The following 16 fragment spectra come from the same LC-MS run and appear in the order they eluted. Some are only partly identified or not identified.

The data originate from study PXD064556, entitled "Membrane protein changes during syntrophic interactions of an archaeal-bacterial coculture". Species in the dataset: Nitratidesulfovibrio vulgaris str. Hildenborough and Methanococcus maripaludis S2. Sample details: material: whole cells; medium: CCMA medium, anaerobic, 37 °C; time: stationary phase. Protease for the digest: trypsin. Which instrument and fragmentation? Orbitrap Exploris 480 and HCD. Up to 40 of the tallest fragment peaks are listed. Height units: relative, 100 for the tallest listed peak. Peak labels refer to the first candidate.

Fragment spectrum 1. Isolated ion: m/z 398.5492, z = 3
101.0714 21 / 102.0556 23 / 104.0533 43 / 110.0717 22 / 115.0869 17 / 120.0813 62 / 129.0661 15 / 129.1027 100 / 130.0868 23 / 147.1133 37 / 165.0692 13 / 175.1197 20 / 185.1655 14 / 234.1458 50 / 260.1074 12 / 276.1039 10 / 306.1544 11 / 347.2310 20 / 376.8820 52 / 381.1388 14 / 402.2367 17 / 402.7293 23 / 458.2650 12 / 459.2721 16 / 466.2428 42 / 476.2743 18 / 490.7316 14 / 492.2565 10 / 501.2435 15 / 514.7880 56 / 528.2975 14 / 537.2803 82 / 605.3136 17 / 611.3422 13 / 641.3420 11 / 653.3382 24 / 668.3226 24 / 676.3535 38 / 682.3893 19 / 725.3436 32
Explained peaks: 147.1133 y1; 234.1458 y2; 347.2310 y3; 476.2743 y4; 605.3136 y5; 676.3535 y6; 402.7293 y7^2; 459.2721 y8^2; 276.1039 b2; 129.1027 y1-H2O; 130.0868 y1-NH3; 458.2650 y4-H2O; 514.7880 y9-NH3^2; 376.8820 precursor-CH4SO^3; 101.0714 imm Q; 102.0556 imm E; 104.0533 imm M
Sequences that fit:
- M[Oxidation]QIKAEEISK via the M+1 peak (secure)
Molecular formula: C50H89N13O18S; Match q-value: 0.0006

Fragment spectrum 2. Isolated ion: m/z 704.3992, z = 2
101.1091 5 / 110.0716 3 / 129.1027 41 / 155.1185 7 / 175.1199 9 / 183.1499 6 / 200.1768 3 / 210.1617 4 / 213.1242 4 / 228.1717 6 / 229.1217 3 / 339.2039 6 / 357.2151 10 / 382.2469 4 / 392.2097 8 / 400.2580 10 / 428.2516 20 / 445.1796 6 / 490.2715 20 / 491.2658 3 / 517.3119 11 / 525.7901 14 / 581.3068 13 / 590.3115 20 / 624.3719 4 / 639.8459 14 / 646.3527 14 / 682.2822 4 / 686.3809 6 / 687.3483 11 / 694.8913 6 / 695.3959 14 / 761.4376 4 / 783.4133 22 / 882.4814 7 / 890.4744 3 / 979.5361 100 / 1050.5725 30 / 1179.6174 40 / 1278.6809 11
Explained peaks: 175.1199 y1; 517.3119 y5; 646.3527 y6; 783.4133 y7; 392.2097 y7^2; 882.4814 y8; 979.5361 y9; 490.2715 y9^2; 1050.5725 y10; 525.7901 y10^2; 1179.6174 y11; 590.3115 y11^2; 1278.6809 y12; 639.8459 y12^2; 228.1717 b2; 357.2151 b3; 428.2516 b4; 624.3719 b6; 761.4376 b7; 890.4744 b8; 581.3068 y11-H2O^2; 210.1617 b2-H2O; 339.2039 b3-H2O; 101.1091 a1; 200.1768 a2; 400.2580 a4; 694.8913 precursor-H2O^2; 110.0716 imm H; 695.3959 precursor-H2O^2+i
Sequences that fit:
- KVEAPVHETAGLR via the M+1 peak (secure)
Molecular formula: C61H103N19O19; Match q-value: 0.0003

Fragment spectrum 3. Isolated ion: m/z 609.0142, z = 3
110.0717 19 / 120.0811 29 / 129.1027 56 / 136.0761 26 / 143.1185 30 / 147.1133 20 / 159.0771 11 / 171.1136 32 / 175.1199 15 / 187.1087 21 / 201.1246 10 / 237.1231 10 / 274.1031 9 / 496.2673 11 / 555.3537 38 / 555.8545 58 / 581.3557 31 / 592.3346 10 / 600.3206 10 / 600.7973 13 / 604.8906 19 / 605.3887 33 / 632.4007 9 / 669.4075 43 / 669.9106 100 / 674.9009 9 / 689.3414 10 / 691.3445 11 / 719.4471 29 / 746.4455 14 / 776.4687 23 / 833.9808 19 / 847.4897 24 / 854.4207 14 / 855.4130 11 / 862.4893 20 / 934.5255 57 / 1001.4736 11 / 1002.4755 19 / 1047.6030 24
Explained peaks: 175.1199 y1; 555.3537 y9^2; 604.8906 y10^2; 669.4075 y11^2; 776.4687 y13^2; 833.9808 y14^2; 862.4893 y15^2; 159.0771 b2; 274.1031 b3; 120.0811 imm F
Sequences that fit:
- TGDN[Deamidated]VEVPPKRLPVFR (uncertain)
- TGDNVEVPPKRLPVFR via the M+1 peak (uncertain)
The 1 Da shift has two readings: isotope or deamidation.

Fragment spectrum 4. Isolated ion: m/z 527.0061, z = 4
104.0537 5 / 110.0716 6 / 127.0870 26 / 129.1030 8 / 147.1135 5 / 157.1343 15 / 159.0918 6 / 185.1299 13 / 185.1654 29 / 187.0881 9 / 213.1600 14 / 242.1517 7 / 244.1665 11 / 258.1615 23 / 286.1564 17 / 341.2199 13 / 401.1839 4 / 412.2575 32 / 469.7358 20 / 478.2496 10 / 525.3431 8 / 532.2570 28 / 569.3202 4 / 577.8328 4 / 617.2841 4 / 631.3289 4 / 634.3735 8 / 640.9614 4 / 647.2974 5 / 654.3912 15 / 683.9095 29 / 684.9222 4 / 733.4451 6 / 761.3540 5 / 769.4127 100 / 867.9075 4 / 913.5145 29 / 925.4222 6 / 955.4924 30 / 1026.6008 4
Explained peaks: 532.2570 y4; 631.3289 y5; 647.2974 y10^2; 761.3540 y12^2; 867.9075 y15^2; 925.4222 y16^2; 617.2841 y16^3; 640.9614 y17^3; 185.1299 b2; 286.1564 y2-H2O; 157.1343 a2; 104.0537 imm M; 110.0716 imm H; 159.0918 imm W
Sequences that fit:
- LAAN[Deamidated]GGVEVHDWSHVPMER (probable)
Molecular formula: C91H137N27O29S; Precursor error: +7.4 ppm

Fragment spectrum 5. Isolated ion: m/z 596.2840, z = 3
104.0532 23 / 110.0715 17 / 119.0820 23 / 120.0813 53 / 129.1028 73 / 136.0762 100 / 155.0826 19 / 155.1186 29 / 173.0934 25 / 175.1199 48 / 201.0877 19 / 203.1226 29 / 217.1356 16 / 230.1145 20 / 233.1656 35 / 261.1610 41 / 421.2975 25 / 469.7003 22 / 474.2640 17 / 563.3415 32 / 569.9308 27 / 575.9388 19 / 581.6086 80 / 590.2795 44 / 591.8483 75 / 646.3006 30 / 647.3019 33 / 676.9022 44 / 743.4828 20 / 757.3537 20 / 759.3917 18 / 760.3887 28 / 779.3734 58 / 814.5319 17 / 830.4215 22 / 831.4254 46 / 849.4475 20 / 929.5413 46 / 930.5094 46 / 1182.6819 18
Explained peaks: none made
Sequences that fit: no confident match

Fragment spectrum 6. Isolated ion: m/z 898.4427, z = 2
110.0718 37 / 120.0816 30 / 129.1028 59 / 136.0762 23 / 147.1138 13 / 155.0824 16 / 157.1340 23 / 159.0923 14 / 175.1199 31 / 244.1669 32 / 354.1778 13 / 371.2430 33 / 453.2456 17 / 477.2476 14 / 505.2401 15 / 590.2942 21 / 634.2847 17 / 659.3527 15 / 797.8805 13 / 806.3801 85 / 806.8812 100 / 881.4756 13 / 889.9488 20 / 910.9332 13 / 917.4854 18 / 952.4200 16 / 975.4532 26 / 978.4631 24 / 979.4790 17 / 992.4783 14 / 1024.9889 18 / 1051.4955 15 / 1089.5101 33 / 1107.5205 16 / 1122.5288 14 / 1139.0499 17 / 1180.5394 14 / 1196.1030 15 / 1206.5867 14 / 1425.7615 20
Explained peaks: 147.1138 y1; 244.1669 y2; 659.3527 y6; 978.4631 y9; 1107.5205 y10; 1206.5867 y11; 806.3801 y16^2; 590.2942 b7; 129.1028 y1-H2O; 1089.5101 y10-H2O; 157.1340 a2; 505.2401 internal-PGN[Ammonia-loss]GPV; 120.0816 imm F; 159.0923 imm W; 806.8812 y16^2+i
Sequences that fit:
- ALPGN[Ammonia-loss]GPVEGFDWGATPK (outside chance)

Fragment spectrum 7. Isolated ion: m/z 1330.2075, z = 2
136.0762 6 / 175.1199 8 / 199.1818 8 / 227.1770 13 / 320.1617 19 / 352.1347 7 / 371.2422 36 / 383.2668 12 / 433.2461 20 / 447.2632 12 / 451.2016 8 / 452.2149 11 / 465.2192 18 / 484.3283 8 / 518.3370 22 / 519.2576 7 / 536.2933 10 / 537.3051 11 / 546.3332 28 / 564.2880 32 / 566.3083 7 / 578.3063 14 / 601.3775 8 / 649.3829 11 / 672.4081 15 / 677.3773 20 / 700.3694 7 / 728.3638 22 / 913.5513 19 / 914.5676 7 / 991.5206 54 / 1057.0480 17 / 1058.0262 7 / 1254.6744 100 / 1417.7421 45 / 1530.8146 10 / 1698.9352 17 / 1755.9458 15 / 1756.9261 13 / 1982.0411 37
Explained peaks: 175.1199 y1; 371.2422 y3; 484.3283 y4; 672.4081 y6; 913.5513 y8; 1254.6744 y11; 1417.7421 y12; 1530.8146 y13; 1698.9352 y15; 1755.9458 y16; 1982.0411 y18; 991.5206 y18^2; 1057.0480 y19^2; 227.1770 b2; 383.2668 b4; 546.3332 b5; 677.3773 b6; 700.3694 y12-H2O^2; 199.1818 a2; 518.3370 a5; 649.3829 a6; 320.1617 internal-VGY; 352.1347 internal-GYM; 433.2461 internal-IVGY; 451.2016 internal-VGYM; 452.2149 internal-PEGPA; 136.0762 imm Y
Sequences that fit:
- LIVGYMPEGPALYPEDQISTLPVR via the M+1 peak (secure)
Molecular formula: C122H192N28O36S; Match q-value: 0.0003

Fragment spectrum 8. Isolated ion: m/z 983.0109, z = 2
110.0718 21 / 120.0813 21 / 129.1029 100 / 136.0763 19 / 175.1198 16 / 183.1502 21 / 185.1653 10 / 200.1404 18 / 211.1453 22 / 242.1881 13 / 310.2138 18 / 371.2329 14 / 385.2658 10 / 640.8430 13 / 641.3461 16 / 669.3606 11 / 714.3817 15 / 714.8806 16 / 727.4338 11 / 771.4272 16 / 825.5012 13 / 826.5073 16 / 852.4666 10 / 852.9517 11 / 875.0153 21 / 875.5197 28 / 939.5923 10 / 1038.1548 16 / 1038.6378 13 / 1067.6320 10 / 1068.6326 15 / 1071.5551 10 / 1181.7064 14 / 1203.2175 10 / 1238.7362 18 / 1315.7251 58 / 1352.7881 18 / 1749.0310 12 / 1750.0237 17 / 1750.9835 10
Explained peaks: 175.1198 y1; 1315.7251 y12; 120.0813 imm F; 136.0763 imm Y
Sequences that fit:
- FPDMSAPYAPGLVQLAMR via the M+1 peak (uncertain)

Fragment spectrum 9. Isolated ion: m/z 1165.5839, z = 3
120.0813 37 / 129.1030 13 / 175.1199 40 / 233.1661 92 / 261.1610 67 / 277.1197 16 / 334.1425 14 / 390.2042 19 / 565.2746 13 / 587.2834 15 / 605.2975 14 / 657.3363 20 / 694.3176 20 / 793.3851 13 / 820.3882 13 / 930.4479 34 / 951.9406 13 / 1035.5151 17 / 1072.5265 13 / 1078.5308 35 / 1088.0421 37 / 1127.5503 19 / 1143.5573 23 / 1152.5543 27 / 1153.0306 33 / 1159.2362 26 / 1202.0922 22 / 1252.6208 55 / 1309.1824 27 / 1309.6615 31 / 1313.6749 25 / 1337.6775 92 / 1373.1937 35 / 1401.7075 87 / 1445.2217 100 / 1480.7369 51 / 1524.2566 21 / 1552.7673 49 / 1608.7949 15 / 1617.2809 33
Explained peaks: 175.1199 y1; 565.2746 y4; 694.3176 y5; 793.3851 y6; 930.4479 y7; 1143.5573 y9; 1313.6749 y11; 657.3363 y11^2; 1088.0421 y19^2; 1152.5543 y20^2; 1202.0922 y21^2; 1252.6208 y22^2; 1337.6775 y24^2; 1373.1937 y25^2; 1401.7075 y26^2; 1445.2217 y27^2; 1480.7369 y28^2; 1524.2566 y29^2; 1552.7673 y30^2; 1035.5151 y30^3; 1617.2809 y31^2; 1078.5308 y31^3; 1127.5503 y32^3; 261.1610 b2; 390.2042 b3; 605.2975 b6; 820.3882 b9; 1608.7949 y31-NH3^2; 587.2834 b6-H2O; 233.1661 a2; 1159.2362 precursor-H2O^3; 277.1197 internal-FE; 334.1425 internal-FEG; 120.0813 imm F
Sequences that fit:
- LFEGSASGAGLTVEGALREGYDAVNVHVEQFDR via the M+1 peak (secure)
Molecular formula: C152H233N43O52; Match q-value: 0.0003

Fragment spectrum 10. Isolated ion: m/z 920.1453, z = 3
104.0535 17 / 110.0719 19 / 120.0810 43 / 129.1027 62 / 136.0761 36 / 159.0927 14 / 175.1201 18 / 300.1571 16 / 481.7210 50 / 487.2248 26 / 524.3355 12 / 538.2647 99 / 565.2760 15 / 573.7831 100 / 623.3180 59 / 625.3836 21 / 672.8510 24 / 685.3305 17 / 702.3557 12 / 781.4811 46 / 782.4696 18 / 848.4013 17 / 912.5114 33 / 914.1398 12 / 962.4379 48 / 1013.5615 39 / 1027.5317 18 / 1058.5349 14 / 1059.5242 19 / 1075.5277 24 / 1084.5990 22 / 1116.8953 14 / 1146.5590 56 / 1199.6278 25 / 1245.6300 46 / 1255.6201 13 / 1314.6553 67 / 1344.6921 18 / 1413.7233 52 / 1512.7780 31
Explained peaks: 175.1201 y1; 524.3355 y4; 625.3836 y5; 912.5114 y8; 1013.5615 y9; 1084.5990 y10; 1199.6278 y11; 1314.6553 y12; 1413.7233 y13; 487.2248 b5; 685.3305 b7; 848.4013 b8; 962.4379 b9; 481.7210 b9^2; 1075.5277 b10; 538.2647 b10^2; 1146.5590 b11; 573.7831 b11^2; 1245.6300 b12; 623.3180 b12^2; 1344.6921 b13; 672.8510 b13^2; 565.2760 b11-NH3^2; 914.1398 precursor-NH3^3; 104.0535 imm M; 110.0719 imm H; 136.0761 imm Y
Sequences that fit:
- RSDGAPTYNLAVVVDDATMGVTHVLR via the M+1 peak (secure)
Molecular formula: C118H193N35O39S; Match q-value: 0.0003

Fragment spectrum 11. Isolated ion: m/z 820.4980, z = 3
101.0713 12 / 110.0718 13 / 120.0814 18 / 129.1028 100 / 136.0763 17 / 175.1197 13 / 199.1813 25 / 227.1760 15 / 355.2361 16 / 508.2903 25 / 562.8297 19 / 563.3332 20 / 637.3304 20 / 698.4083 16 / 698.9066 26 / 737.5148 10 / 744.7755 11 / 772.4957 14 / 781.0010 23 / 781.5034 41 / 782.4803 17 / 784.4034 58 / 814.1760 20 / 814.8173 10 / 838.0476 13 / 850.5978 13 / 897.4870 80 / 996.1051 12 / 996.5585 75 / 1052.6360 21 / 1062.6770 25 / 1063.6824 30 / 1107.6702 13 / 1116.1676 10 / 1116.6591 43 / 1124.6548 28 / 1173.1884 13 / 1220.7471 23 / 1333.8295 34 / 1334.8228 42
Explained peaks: 175.1197 y1; 508.2903 y4; 637.3304 y5; 784.4034 y6; 897.4870 y7; 996.5585 y8; 1124.6548 y9; 562.8297 y9^2; 698.4083 y12^2; 1116.1676 y19^2; 227.1760 b2; 355.2361 b3; 737.5148 b6; 850.5978 b7; 1062.6770 b9; 1220.7471 b11; 1333.8295 b12; 781.0010 b14^2; 772.4957 b14-NH3^2; 199.1813 a2; 101.0713 imm Q; 120.0814 imm F; 136.0763 imm Y; 563.3332 y9^2+i; 698.9066 y12^2+i; 781.5034 b14^2+i; 1063.6824 b9+i; 1334.8228 b12+i
Sequences that fit:
- ILQLLRLPDGTIKVLFEGLYR via the M+2 peak (secure)
Molecular formula: C116H193N29O29; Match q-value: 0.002

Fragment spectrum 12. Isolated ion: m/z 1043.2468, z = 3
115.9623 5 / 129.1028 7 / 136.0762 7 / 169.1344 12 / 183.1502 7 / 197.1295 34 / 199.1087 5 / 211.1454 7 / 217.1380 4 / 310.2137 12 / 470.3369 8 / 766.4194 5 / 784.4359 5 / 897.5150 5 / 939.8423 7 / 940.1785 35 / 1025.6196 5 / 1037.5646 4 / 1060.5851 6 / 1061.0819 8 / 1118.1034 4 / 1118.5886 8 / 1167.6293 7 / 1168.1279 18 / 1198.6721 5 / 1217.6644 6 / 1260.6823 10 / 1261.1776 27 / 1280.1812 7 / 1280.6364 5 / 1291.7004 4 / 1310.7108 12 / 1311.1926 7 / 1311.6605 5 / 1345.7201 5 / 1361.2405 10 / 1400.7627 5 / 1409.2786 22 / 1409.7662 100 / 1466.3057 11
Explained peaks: 1060.5851 y19^2; 1118.1034 y20^2; 1167.6293 y21^2; 1260.6823 y23^2; 1409.2786 y26^2; 939.8423 y26^3; 197.1295 b2; 310.2137 b3; 129.1028 y1-H2O; 1400.7627 y26-NH3^2; 169.1344 a2; 940.1785 y26^3+i; 1061.0819 y19^2+i; 1168.1279 y21^2+i; 1261.1776 y23^2+i
Sequences that fit:
- VPIPTVSVVDFTAILERDATTEGLRADLK via the M+1 peak (uncertain)

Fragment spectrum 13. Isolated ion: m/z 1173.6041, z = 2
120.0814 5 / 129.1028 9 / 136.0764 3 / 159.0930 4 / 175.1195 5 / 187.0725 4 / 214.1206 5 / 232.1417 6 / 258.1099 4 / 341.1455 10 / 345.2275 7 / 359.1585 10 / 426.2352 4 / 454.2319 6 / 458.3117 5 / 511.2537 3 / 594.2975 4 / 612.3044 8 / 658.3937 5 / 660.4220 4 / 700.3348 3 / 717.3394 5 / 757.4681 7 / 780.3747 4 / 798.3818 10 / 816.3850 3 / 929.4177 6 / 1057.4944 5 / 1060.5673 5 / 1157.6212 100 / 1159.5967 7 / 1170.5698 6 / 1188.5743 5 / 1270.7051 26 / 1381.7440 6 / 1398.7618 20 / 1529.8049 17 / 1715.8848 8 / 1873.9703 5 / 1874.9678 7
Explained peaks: 175.1195 y1; 232.1417 y2; 345.2275 y3; 458.3117 y4; 658.3937 y6; 757.4681 y7; 1060.5673 y10; 1157.6212 y11; 1270.7051 y12; 1398.7618 y13; 1529.8049 y14; 1715.8848 y15; 1873.9703 y17; 187.0725 b2; 258.1099 b3; 359.1585 b4; 816.3850 b8; 1188.5743 b11; 1381.7440 y13-NH3; 341.1455 b4-H2O; 454.2319 b5-H2O; 511.2537 b6-H2O; 612.3044 b7-H2O; 798.3818 b8-H2O; 929.4177 b9-H2O; 1057.4944 b10-H2O; 1170.5698 b11-H2O; 426.2352 internal-QLPS; 159.0930 imm W; 1874.9678 y17+i
Sequences that fit:
- GEATIGTWMQLPSTDVAEILGR via the M+1 peak (secure)
Molecular formula: C102H165N27O34S; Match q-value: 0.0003

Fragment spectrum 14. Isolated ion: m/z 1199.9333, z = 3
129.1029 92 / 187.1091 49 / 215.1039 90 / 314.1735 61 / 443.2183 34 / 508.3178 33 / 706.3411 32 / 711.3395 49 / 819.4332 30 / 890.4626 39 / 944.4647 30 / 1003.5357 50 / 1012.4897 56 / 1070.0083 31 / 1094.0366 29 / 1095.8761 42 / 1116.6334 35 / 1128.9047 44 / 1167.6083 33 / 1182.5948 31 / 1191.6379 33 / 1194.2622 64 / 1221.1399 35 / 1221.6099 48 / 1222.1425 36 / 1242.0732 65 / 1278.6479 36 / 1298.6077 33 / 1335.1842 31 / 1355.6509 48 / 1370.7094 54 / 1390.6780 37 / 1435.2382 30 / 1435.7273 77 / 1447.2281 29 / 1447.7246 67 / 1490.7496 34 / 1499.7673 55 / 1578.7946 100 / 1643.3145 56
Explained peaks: 711.3395 y7; 1167.6083 y11; 706.3411 y13^2; 215.1039 b2; 314.1735 b3; 443.2183 b4; 187.1091 a2
Sequences that fit:
- DVVESAQEALDAALKESGLKMEDIETIGTTGYGR via the M+1 peak (uncertain)
- DVVESAQ[Deamidated]EALDAALKESGLKMEDIETIGTTGYGR (outside chance)
The 1 Da shift has two readings: isotope or deamidation.

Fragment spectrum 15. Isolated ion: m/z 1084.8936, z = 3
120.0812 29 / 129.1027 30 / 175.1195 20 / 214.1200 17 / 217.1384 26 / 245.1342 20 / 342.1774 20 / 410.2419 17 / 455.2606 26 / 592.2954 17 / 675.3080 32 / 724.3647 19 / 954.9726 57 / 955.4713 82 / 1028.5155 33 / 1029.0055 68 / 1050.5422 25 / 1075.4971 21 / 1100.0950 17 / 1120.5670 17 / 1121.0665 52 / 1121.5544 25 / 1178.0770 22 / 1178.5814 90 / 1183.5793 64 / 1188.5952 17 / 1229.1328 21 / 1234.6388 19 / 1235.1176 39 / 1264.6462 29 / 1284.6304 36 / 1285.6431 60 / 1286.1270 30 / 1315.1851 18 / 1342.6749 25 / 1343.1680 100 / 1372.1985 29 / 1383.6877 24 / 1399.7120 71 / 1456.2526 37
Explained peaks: 175.1195 y1; 675.3080 y6; 1075.4971 y9; 954.9726 y17^2; 1028.5155 y18^2; 1120.5670 y20^2; 1178.0770 y21^2; 1234.6388 y22^2; 1342.6749 y24^2; 214.1200 b3; 342.1774 b4; 455.2606 b5; 120.0812 imm F; 955.4713 y17^2+i; 1121.0665 y20^2+i; 1178.5814 y21^2+i; 1343.1680 y24^2+i
Sequences that fit:
- GGVQLLDTIDALFPSPLDRPAWVDAEGNER via the M+1 peak (uncertain)
- GGVQLLDTIDALFPSPLDRPAWVDAEGN[Deamidated]ER (outside chance)
The 1 Da shift has two readings: isotope or deamidation.

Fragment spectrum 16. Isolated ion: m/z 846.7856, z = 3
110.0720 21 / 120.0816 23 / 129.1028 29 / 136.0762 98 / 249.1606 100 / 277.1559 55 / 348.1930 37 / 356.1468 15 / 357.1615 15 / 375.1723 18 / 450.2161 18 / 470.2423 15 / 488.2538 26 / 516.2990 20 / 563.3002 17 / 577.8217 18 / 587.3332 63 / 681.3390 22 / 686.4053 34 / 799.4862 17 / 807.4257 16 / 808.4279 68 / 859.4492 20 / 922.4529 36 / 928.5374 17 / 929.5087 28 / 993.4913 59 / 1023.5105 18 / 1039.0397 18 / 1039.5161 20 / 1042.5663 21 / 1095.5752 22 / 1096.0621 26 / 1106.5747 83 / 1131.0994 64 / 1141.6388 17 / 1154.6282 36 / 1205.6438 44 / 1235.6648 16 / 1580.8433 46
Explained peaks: 516.2990 y4; 587.3332 y5; 686.4053 y6; 799.4862 y7; 928.5374 y8; 1154.6282 y10; 577.8217 y10^2; 1580.8433 y14; 859.4492 y15^2; 1039.0397 y18^2; 1095.5752 y19^2; 1131.0994 y20^2; 277.1559 b2; 348.1930 b3; 470.2423 b8-H2O^2; 249.1606 a2; 356.1468 internal-PEE; 110.0720 imm H; 136.0762 imm Y
Sequences that fit:
- YLALMDIHPDITPEELVAMLPR via the M+1 peak (secure)
Molecular formula: C115H185N27O33S2; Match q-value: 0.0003